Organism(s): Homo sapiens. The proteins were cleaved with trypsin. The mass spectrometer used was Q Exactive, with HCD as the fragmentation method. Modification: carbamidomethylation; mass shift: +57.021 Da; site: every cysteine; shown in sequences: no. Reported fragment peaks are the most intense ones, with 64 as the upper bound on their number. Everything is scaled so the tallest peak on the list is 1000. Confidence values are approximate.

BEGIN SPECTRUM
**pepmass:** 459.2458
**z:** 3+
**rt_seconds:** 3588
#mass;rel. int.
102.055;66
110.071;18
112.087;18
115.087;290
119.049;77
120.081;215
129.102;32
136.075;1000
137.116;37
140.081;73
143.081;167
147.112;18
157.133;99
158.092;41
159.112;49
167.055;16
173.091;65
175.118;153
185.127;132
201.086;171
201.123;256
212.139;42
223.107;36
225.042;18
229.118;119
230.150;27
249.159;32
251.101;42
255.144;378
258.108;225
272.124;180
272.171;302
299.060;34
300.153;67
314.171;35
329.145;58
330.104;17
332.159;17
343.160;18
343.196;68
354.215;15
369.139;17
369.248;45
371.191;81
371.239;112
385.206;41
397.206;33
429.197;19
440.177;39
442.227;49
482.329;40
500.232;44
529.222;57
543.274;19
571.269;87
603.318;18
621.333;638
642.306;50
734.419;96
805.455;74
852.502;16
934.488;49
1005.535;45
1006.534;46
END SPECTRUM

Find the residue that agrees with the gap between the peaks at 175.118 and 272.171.
Difference 97.053, in line with proline (P) (residue mass 97.053).

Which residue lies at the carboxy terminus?
It is arginine (R).

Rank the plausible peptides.
#1 AADIAEALYSVPR, probability 99%

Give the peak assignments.
E immonium: 102.055
R-NH3 immonium: 112.087
a2+: 115.087
Y immonium: 136.075
b2+: 143.081
internal-IA-CO: 157.133
y1-NH3+: 158.092
internal-AE-CO: 173.091
y1+: 175.118
internal-IA: 185.127
internal-AE: 201.086
internal-DI-CO: 201.123
internal-YS-CO: 223.107
internal-DI: 229.118
internal-YS: 251.101
y2-NH3+: 255.144
b3+: 258.108
internal-AEA: 272.124
y2+: 272.171
internal-ADI: 300.153
internal-IAE: 314.171
a4+: 343.196
y3-NH3+: 354.215
b4+: 371.191
y3+: 371.239
internal-IAEA: 385.206
internal-DIAE: 429.197
b5+: 442.227
a6+: 543.274
b6+: 571.269
y5-H2O+: 603.318
y5+: 621.333
b7+: 642.306
y6+: 734.419
y7+: 805.455
y8+: 934.488
y9+: 1005.535
y9+ M+1: 1006.534

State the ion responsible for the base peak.
The ion observed at m/z 136.075 is Y immonium. It represents the immonium ion of tyrosine.

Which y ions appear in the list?
y1, y2, y3, y5, y6, y7, y8 and y9.

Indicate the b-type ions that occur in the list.
b2, b3, b4, b5, b6 and b7.